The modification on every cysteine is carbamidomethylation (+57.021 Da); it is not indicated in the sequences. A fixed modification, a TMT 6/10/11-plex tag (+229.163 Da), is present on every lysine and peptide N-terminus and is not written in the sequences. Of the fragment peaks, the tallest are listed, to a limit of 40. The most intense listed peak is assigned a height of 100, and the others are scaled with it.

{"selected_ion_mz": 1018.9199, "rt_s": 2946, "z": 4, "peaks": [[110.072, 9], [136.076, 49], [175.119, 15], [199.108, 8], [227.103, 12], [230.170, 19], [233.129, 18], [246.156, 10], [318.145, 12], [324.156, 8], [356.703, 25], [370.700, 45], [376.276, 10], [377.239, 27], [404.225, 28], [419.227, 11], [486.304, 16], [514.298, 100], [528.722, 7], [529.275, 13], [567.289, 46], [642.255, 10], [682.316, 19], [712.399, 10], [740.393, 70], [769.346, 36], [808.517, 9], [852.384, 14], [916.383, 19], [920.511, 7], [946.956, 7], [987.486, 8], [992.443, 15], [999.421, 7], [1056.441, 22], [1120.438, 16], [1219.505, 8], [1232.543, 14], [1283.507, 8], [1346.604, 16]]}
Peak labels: y1 +R 175.119 | y2 +A 246.156 | y4 +GT 404.225 | y5 +Y 567.289 | y6 +D 682.316 | y7 +S 769.346 | y8 +M[Oxidation] 916.383 | y10 +GM[Oxidation] 1120.438 | y11 +Y 1283.507 | y11^2+ 642.255 | b1 +F 377.239 | b2 +H 514.298 | b4 +PE 740.393 | b4^2+ 370.700 | b5^2+ +P 419.227 | y8-64 852.384 | y9-64 999.421 | y10-64 1056.441 | y11-64 1219.505 | b19-98^2+ 1232.543 | b21-98^2+ 1346.604 | a2 486.304 | a4 712.399 | int. PE-28 199.108 | int. PE 227.103 | int. PYG 318.145 | int. PEP 324.156 | Imm-H 110.072 | Imm-Y 136.076 | cleaved tag 230.170
Interpretation: FHPEPYGLEDDQRS[Phospho]MGYDDLDYGM[Oxidation]M[Oxidation]SDYGTAR
Confidence: confident
Competing matches: none in contention
Mods: phosphorylation on S14, oxidation on M24 and oxidation on M25
Molecular formula: C168[13C]4H248N42[15N]O64PS3
Calculated mass: 4071.6478 Da
Precursor error: +0.7 ppm
Bonds covered: 13 of 31
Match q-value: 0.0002
Residues whose order the peaks leave open: P3-E4, Y6-D21, G23-M24, G29-T30

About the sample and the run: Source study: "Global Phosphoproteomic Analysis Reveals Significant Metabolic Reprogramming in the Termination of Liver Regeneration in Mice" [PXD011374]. Taxonomy: Mus musculus. Sample details: material: liver; extract: phosphopeptides (IMAC enrichment). Protease used: trypsin. Spectra were acquired by HCD fragmentation; the instrument was Q Exactive Plus.